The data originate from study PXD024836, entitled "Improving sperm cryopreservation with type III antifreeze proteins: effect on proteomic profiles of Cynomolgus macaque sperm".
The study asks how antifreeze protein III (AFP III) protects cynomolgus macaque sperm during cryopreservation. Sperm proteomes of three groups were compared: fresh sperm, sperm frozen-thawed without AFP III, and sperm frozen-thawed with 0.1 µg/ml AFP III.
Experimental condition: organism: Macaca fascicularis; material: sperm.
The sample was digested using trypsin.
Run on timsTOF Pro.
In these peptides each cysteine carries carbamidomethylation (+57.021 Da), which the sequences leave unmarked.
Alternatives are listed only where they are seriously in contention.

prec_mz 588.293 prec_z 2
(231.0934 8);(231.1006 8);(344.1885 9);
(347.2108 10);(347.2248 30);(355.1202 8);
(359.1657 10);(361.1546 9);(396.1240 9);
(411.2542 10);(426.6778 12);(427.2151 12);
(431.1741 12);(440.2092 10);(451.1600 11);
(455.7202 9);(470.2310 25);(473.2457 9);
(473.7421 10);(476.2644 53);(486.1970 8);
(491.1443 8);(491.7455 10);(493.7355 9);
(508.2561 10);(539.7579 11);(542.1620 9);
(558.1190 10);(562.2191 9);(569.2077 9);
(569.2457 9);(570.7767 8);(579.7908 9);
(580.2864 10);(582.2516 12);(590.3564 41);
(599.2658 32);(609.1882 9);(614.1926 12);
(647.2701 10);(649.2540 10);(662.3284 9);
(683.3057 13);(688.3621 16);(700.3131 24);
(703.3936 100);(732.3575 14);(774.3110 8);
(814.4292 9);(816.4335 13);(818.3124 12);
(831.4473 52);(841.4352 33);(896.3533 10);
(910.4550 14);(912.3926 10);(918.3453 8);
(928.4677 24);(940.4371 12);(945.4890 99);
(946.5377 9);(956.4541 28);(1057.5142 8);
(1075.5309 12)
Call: TENQNLETVK
Posterior probability: 0.99
Formula: C48H82N14O20 | Backbone bonds with an ion: 5 of 9 | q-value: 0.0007 | Precursor neutral mass: 1174.571 Da | Residues whose order the peaks leave open: T1-E2, N5-L6, T8-K10
Interpreted peaks:
231.0934,int ET
231.1006,b2
347.2248,y3
470.2310,int NQNL
473.2457,y8++
476.2644,y4
579.7908,precursor-NH3++
683.3057,b6-NH3
700.3131,b6
703.3936,y6
814.4292,y7-NH3
831.4473,y7
912.3926,b8-H2O
928.4677,y8-NH3
945.4890,y8
1057.5142,y9-NH3